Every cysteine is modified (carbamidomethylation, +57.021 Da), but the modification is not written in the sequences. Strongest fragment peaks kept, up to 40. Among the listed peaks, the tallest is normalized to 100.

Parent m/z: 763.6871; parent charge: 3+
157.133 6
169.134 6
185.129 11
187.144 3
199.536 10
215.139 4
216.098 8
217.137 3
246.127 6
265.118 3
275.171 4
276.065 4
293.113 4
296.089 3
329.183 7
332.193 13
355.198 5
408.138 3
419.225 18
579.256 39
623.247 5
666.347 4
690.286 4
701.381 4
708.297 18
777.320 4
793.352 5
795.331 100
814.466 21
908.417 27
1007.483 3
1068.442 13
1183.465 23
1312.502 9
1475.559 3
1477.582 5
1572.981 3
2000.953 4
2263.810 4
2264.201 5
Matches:
1. IASTLTNLYEDCLSECSGGAK [99%]
Mods: only the fixed ones
Error: +4.1 ppm
Matched intensity: 84%
Cleavages seen: 13 of 20
Protein match: Putative programmed cell death 6-interacting protein (A0A3Q0KIV9)
Location: 203-223
Peak assignments: 795.331 (y8); 579.256 (y6); 908.417 (y9); 1183.465 (y11); 814.466 (b8); 708.297 (y7); 419.225 (y5); 332.193 (y4); 1068.442 (y10); 185.129 (b2); 1312.502 (y12); 216.098 (int. TN); 329.183 (int. LTN); 157.133 (a2); 355.198 (b4-H2O); 293.113 (int. YE); 777.320 (y8-H2O); 701.381 (b7); 690.286 (y7-H2O); 215.139 (int. TL); 275.171 (y3); 276.065 (int. DC); 265.118 (int. YE-CO); 187.144 (int. TL-CO); 408.138 (int. YED)

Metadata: The sample derives from Schistosoma mansoni. Experimental condition: material: esophageal fragment; time: adult, 45 days after mouse infection. The protease used was trypsin.